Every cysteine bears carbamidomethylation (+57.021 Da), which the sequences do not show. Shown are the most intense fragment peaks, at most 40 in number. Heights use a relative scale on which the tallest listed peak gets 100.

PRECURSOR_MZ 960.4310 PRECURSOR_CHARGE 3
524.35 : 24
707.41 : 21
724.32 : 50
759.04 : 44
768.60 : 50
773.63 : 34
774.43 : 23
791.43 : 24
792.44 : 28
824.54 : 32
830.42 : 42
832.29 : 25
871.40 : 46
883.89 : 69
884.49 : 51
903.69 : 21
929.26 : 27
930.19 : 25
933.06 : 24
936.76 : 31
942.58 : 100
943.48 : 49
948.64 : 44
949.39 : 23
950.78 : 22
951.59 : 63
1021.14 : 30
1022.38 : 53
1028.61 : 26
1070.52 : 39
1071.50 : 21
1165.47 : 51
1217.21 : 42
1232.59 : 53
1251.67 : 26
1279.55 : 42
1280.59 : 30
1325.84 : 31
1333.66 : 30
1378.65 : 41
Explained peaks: y6 (707.41), y11 (1232.59), y12 +T (1333.66), y15^2 +MVV (832.29), y19^2 (1070.52), b12^2 (724.32), b13^2 +V (773.63), b14^2 +T (824.54), b10 or b21^2 (1217.21)
Match: EYCGDDYNTVMVVTPDSLITCGTLR, probability 90%
Modified residues: only the fixed ones; Precursor error: -3.9 ppm; Share of listed intensity explained: 22%

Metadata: The sample derives from Magallana gigas. The sample: material: gill mitochondria; extract: phosphoprotein-enriched mitochondrial proteins. Digestion protease: trypsin. Expect fragment mass errors of up to 0.5 m/z.